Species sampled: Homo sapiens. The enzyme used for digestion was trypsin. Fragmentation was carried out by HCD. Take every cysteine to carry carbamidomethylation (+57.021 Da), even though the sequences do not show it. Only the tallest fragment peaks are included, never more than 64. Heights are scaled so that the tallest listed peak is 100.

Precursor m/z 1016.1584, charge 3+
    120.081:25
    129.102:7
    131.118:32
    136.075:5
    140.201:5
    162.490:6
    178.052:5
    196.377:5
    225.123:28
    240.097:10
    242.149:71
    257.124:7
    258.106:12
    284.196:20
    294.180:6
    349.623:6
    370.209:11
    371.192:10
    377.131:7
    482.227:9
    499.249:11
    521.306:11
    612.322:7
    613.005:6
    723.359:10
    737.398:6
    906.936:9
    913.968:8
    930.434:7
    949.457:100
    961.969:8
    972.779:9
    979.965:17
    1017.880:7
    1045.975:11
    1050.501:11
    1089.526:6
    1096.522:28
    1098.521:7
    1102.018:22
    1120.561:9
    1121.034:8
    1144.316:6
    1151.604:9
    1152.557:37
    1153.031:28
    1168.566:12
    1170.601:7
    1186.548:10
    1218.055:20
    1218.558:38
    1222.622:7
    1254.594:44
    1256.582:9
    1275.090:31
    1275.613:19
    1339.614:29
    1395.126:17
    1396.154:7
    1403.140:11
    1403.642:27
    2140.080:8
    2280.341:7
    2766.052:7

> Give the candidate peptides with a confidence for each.
1. LQQELMTLMM[Oxidation]SGDKGISAFPESDNLFK	85%
2. LQQELMTLM[Oxidation]MSGDKGISAFPESDNLFK	10%

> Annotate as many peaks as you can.
949.457 [y8], 242.149 [b2], 1254.594 [y11], 1218.558 [b10-NH3], 1152.557 [y21^2], 225.123 [b2-NH3], 1096.522 [y9], 1403.642 [y25^2 M+1], 120.081 [imm(F)], 1102.018 [y20^2], 1218.055 [y22^2], 979.965 [y18^2], 258.106 [internal-QE], 499.249 [b4], 1403.140 [y25^2], 521.306 [y4], 370.209 [b3], 371.192 [internal-QEL], 723.359 [y6], 240.097 [internal-QE-H2O], 482.227 [b4-NH3], 129.102 [y1-H2O], 257.124 [internal-QQ], 1089.526 [b20-NH3^2], 294.180 [y2]

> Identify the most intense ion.
m/z 949.457 is labelled y8, which refers to the last 8 residues (PESDNLFK), charge 1+.

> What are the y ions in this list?
y2, y4, y6, y8, y9, y11, y18, y20, y21, y22 and y25.

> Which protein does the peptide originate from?
Ubiquitin-conjugating enzyme E2 C (UBE2C, O00762), residues 35 to 61.